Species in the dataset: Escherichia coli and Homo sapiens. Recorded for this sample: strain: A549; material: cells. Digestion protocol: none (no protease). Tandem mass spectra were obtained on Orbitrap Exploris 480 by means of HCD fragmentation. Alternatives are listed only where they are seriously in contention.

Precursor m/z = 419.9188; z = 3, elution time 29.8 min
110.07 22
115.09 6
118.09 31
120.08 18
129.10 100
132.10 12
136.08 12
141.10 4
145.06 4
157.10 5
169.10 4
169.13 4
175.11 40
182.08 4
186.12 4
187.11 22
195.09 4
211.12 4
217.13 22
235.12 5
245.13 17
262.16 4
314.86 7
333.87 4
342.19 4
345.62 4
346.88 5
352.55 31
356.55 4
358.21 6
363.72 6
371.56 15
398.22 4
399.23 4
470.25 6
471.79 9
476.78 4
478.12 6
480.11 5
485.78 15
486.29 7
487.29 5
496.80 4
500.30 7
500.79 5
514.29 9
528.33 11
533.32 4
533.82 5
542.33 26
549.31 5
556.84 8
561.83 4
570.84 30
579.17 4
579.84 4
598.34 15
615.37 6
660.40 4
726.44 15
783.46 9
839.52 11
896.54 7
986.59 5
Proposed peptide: ARNQKKPFLGV
Chance of being right: 99%
Calculated mass: 1256.7353 Da
Precursor mass error: -0.6 ppm
Bond coverage: 7 of 10
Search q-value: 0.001
Observed mass: 1256.735 Da
Order not fixed by the main ion series: A1-N3, P7-F8
Explained peaks:
110.07 22 unknown
115.09 6 unknown
118.09 31 y1
120.08 18 imm F
129.10 100 unknown
132.10 12 unknown
136.08 12 unknown
141.10 4 unknown
145.06 4 unknown
157.10 5 y2-H2O
169.10 4 unknown
169.13 4 unknown
175.11 40 y2
182.08 4 unknown
186.12 4 unknown
187.11 22 unknown
195.09 4 unknown
211.12 4 b2-NH3
217.13 22 unknown
235.12 5 unknown
245.13 17 unknown
262.16 4 unknown
314.86 7 unknown
333.87 4 unknown
342.19 4 b3
345.62 4 unknown
346.88 5 unknown
352.55 31 unknown
356.55 4 unknown
358.21 6 int(PFL)
363.72 6 b6++
371.56 15 unknown
398.22 4 unknown
399.23 4 unknown
470.25 6 b4
471.79 9 unknown
476.78 4 b8-H2O++
478.12 6 unknown
480.11 5 unknown
485.78 15 b8++
486.29 7 unknown
487.29 5 unknown
496.80 4 unknown
500.30 7 unknown
500.79 5 unknown
514.29 9 unknown
528.33 11 unknown
533.32 4 b9-H2O++
533.82 5 b9-NH3++
542.33 26 b9++
549.31 5 unknown
556.84 8 unknown
561.83 4 b10-H2O++
570.84 30 b10++
579.17 4 unknown
579.84 4 unknown
598.34 15 b5
615.37 6 unknown
660.40 4 y6
726.44 15 b6
783.46 9 unknown
839.52 11 unknown
896.54 7 unknown
986.59 5 unknown